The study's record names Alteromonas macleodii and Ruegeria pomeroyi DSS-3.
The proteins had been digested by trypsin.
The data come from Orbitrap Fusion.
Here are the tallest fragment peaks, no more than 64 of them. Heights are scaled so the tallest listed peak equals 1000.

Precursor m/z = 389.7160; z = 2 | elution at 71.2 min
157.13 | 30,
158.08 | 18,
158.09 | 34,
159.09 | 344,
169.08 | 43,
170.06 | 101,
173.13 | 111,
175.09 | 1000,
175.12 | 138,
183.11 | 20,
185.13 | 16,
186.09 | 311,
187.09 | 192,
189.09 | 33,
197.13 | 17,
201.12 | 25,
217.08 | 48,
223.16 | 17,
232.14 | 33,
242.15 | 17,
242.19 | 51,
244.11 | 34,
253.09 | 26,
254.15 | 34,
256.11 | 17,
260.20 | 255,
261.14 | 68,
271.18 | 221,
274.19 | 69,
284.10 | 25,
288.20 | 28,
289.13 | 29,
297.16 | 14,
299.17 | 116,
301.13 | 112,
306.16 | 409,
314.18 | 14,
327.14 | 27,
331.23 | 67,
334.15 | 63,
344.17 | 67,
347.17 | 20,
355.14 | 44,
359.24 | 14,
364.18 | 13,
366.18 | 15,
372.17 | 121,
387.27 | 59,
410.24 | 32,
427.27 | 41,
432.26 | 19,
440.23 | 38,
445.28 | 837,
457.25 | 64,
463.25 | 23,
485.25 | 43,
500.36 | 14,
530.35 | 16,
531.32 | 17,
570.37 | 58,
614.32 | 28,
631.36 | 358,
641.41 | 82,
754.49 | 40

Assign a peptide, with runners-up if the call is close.
FWGGALK (prob. 90%)

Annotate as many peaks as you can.
imm(W) 159.09 | GGA internal 186.09 | GAL internal 242.15 | y2-18 242.19 | y2 260.20 | GGAL internal 299.17 | WGG internal 301.13 | a2 306.16 | y3 331.23 | b2 334.15 | WGGA internal 372.17 | y5 445.28 | y6 631.36